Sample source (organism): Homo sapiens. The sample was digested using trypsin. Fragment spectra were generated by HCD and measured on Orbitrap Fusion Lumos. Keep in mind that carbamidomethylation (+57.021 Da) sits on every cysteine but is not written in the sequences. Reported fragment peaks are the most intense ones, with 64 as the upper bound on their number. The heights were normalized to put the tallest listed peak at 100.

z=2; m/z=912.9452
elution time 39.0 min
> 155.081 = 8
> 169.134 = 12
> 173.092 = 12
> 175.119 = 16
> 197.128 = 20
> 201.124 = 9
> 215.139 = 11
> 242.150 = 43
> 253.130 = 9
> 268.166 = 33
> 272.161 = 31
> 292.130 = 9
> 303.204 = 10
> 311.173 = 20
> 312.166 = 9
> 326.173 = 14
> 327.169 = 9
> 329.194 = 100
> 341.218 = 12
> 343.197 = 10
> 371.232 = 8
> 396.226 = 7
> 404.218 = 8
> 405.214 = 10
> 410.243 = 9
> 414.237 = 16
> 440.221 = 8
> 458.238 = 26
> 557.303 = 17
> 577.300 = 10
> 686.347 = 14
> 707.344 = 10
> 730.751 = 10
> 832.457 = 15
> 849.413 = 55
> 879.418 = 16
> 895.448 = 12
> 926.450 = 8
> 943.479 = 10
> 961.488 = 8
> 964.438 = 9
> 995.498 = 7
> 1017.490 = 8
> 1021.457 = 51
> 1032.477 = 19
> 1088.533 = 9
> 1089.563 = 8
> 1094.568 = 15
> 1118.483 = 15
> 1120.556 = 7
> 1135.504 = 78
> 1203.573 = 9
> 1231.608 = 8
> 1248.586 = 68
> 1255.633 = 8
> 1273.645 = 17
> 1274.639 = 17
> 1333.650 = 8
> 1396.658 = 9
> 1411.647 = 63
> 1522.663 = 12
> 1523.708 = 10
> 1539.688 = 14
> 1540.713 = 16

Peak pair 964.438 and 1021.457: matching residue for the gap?
For a gap of 57.019, the match is glycine (G), with residue mass 57.021.

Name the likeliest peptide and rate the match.
ATLQYLNGDYEVEPGR, probability 99%

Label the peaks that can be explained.
175.119 [y1+], 329.194 [y3+], 458.238 [y4+], 557.303 [y5+], 686.347 [y6+], 849.413 [y7+], 964.438 [y8+], 1021.457 [y9+], 1135.504 [y10+], 1248.586 [y11+], 1411.647 [y12+], 173.092 [b2+], 414.237 [b4+], 577.300 [b5+], 312.166 [y3-NH3+], 440.221 [y4-H2O+], 1118.483 [y10-NH3+], 155.081 [b2-H2O+], 268.166 [b3-H2O+], 396.226 [b4-H2O+], 197.128 [internal TL-H2O], 215.139 [internal TL], 242.150 [internal LQ], 292.130 [internal QY], 326.173 [internal VEP], 343.197 [internal TLQ], 405.214 [internal LQY]

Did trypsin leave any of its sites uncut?
No.

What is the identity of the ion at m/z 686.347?
The peak at m/z 686.347 is y6+: the last 6 residues (EVEPGR), charge 1+.

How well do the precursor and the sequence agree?
From the calculated m/z, 912.9418, an error of +3.8 ppm follows.

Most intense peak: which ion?
That's y3+ at m/z 329.194, in other words the last 3 residues (PGR), charge 1+.